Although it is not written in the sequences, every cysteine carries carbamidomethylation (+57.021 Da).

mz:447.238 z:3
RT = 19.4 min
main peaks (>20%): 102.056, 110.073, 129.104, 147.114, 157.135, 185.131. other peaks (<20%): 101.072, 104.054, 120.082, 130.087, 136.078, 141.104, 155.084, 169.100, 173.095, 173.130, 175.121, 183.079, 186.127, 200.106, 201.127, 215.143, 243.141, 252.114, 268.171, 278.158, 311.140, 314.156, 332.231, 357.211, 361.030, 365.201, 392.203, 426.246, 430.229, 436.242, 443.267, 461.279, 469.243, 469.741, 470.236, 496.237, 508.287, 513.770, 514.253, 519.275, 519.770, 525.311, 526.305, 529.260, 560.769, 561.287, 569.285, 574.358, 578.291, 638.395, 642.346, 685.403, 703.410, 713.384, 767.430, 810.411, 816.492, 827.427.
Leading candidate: ALEAQNALHNMK
Chance of being right: 0.99
Lower-ranked matches: none
Molecular formula: C56H94N18O18S; Matched intensity: 57%
Peak identities:
y1 147.114
y2 278.158
y3 392.203
y4 529.260
y5 642.346
y6 713.384
y7 827.427
y9++ 513.770
y10++ 578.291
b2 185.131
y1-H2O 129.104
y1-NH3 130.087
y7-NH3 810.411
y8-NH3++ 469.741
y10-H2O++ 569.285
a2 157.135
int(AQ) 200.106
int(HN) 252.114
int(LHNM) 496.237
imm(Q) 101.072
imm(E) 102.056
imm(M) 104.054
imm(H) 110.073

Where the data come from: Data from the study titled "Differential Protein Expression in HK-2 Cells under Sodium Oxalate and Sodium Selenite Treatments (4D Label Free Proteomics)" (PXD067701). organism=Homo sapiens. The sample: strain: HK-2; material: cells. Protein digestion was performed with trypsin. Acquisition details: instrument Q Exactive, fragmentation HCD.